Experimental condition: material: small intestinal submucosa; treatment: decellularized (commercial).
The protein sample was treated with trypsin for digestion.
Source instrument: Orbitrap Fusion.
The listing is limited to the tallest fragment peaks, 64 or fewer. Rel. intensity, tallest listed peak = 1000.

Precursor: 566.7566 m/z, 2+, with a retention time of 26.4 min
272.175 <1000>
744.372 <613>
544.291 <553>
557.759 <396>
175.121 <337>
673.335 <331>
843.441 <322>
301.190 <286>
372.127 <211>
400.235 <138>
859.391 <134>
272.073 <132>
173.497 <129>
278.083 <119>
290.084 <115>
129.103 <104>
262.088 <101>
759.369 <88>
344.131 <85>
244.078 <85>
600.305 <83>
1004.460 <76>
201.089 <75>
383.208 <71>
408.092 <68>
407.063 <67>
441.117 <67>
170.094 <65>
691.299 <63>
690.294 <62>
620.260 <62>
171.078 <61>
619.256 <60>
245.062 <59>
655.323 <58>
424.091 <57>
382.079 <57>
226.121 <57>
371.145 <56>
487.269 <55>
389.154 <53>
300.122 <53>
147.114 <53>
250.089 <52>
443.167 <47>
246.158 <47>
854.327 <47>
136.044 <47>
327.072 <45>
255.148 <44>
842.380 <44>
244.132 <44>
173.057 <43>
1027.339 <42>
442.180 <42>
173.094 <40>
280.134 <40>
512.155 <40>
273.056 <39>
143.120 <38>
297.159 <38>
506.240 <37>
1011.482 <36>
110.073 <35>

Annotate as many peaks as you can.
175.121 -> y(1) +R, 400.235 -> y(3) +PQ, 487.269 -> y(4) +S, 544.291 -> y(5) +G, 673.335 -> y(6) +E, 744.372 -> y(7) +A, 843.441 -> y(8) +V, 1004.460 -> y(9) +C[+58.0055], 290.084 -> b(2) +QC[+58.0055], 389.154 -> b(3) +V, 383.208 -> y(3)-17, 655.323 -> y(6)-18, 272.073 -> b(2)-18, 273.056 -> b(2)-17, 371.145 -> b(3)-18, 372.127 -> b(3)-17, 442.180 -> b(4)-18, 443.167 -> b(4)-17, 262.088 -> a(2), 557.759 -> prec-18(2+), 173.094 -> int AE-28, 201.089 -> int AE, 226.121 -> int PQ

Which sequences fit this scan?
QC[+58.0055]VAEGSPQR
Confidence: almost certain, 98%

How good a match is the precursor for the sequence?
The expected m/z is 566.7562, making the error +0.7 ppm.

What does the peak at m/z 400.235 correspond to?
The ion y(3) accounts for m/z 400.235: the last 3 residues (PQR), charge 1+.

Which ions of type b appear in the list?
b2 and b3.

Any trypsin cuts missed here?
Zero.